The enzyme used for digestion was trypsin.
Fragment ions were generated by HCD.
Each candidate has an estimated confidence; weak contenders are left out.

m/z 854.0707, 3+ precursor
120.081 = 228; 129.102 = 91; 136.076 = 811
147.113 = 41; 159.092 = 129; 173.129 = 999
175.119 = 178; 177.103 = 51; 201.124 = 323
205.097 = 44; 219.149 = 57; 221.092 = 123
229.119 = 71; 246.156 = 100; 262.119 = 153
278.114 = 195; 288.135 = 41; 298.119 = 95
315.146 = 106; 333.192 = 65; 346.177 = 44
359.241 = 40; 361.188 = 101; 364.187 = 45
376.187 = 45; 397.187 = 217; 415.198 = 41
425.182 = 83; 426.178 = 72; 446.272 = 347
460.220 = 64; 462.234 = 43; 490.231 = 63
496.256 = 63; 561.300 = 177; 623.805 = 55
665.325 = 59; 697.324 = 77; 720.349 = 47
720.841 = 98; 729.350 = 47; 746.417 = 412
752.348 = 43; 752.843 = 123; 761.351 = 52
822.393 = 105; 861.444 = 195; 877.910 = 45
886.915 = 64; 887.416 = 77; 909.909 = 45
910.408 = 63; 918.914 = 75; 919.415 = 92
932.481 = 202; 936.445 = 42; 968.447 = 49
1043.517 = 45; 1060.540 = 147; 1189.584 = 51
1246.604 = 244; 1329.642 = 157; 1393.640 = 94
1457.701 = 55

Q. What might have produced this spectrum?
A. SLYGGFVEWQM(+15.99)GEQADGKDSIAR
Match confidence: 99%
Not ruled out: none close

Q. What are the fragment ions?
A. 120.081 [imm. F], 136.076 [imm. Y], 159.092 [imm. W], 173.129 [a2], 175.119 [y1], 177.103 [internal-GF-CO], 201.124 [b2], 205.097 [internal-GF], 221.092 [internal-YG], 229.119 [internal-VE], 246.156 [y2], 262.119 [internal-GGF], 278.114 [internal-YGG], 315.146 [internal-WQ], 346.177 [b3-H2O], 359.241 [y3], 361.188 [internal-GGFV], 364.187 [b3], 376.187 [internal-FVE], 397.187 [internal-VEW-H2O], 415.198 [internal-VEW], 425.182 [internal-YGGF], 446.272 [y4], 460.220 [b5-H2O], 561.300 [y5], 623.805 [y12^2], 665.325 [y13-CH4SO^2], 697.324 [y13^2], 729.350 [y14-CH4SO^2], 746.417 [y7], 752.348 [y14-H2O^2], 752.843 [y14-NH3^2], 761.351 [y14^2], 861.444 [y8], 886.915 [y16-CH4SO^2], 887.416 [y16-CH4SO^2 M+1], 909.909 [y16-H2O^2], 910.408 [y16-NH3^2], 918.914 [y16^2], 919.415 [y16^2 M+1], 932.481 [y9], 936.445 [y17-CH4SO^2], 968.447 [y17^2], 1043.517 [y10-NH3], 1060.540 [y10], 1189.584 [y11], 1246.604 [y12], 1329.642 [y13-CH4SO], 1393.640 [y13], 1457.701 [y14-CH4SO]

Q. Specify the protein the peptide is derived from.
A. Diphosphomevalonate decarboxylase (MVD, P53602), residues 162 to 184.

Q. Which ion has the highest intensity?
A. The signal at m/z 173.129 is annotated a2: the first 2 residues (SL), charge 1+, minus CO.